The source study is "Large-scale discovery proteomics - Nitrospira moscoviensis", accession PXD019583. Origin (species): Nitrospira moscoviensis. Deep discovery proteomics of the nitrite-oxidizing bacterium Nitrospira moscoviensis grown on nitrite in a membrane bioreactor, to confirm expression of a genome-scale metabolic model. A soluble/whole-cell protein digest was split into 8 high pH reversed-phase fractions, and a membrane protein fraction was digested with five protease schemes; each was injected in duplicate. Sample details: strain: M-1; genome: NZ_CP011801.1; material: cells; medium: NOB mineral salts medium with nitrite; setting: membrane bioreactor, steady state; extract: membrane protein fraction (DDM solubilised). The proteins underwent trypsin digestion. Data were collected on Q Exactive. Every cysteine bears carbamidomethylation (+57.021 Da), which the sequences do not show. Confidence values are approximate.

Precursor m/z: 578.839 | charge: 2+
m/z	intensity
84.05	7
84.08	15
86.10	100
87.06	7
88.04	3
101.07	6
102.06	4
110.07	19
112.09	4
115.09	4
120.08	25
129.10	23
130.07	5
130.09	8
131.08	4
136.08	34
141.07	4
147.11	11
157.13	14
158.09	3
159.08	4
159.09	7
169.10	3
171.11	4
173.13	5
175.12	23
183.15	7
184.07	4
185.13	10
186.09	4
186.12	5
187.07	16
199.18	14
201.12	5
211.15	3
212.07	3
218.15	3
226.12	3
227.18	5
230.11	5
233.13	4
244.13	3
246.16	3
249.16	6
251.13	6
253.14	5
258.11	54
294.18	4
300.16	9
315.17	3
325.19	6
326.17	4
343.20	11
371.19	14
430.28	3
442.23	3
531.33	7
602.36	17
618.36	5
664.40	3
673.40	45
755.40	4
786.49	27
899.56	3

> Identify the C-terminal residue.
R = arginine.

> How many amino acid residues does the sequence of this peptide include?
It contains 12 residues.

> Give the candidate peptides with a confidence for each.
ADALIAATALAR
Confidence: 99%

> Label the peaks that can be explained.
86.10 = Imm-L/I | 88.04 = Imm-D | 112.09 = Imm-R-NH3 | 157.13 = int. AL-CO | 158.09 = y1-NH3+ | 159.08 = a2+ | 175.12 = y1+ | 185.13 = int. AL | 187.07 = b2+ | 199.18 = int. LI-CO | 226.12 = int. AAT-H2O | 227.18 = int. LI | 230.11 = a3+ | 244.13 = int. AAT | 246.16 = y2+ | 258.11 = b3+ | 300.16 = int. DAL | 315.17 = int. AATA | 343.20 = a4+ | 371.19 = b4+ | 430.28 = y4+ | 531.33 = y5+ | 602.36 = y6+ | 673.40 = y7+ | 786.49 = y8+

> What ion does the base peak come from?
The ion observed at m/z 86.10 is Imm-L/I. It represents the immonium ion of leucine or isoleucine.

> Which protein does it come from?
Ribonuclease VapC (vapC, A0A0K2G8M8), residues 90 to 101.